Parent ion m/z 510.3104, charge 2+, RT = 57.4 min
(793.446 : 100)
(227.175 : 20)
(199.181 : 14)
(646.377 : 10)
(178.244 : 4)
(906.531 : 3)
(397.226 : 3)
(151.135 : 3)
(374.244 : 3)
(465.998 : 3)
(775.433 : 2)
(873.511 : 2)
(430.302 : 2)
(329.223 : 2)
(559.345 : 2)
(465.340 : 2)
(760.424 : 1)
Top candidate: ILFSEGLIK
Chance of being right: 0.99
PTMs: none
Formula: C49H82N10O13
Matched intensity: 92%
Backbone bonds with an ion: 7 of 8
Species: Homo sapiens
Observed mass: 1018.606 Da
Fragment annotation:
y4 430.30
y5 559.35
y6 646.38
y7 793.45
y7++ 397.23
y8 906.53
b2 227.18
b3 374.24
b7 760.42
b8 873.51
y7-H2O 775.43
a2 199.18

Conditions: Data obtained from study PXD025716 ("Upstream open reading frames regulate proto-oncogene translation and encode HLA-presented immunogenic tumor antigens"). The sample analysed here came from Homo sapiens. Recorded for this sample: material: CD34-enriched hematopoietic progenitor cells from mobilized blood; clinical group: benign (no hematological malignancy); extract: HLA class I peptides (W6/32 immunoaffinity); method: nano-LC-MS/MS, Orbitrap Fusion Lumos, CID, positive. Digestion: none; peptides measured without protease treatment. Note that fragmentation was by CID.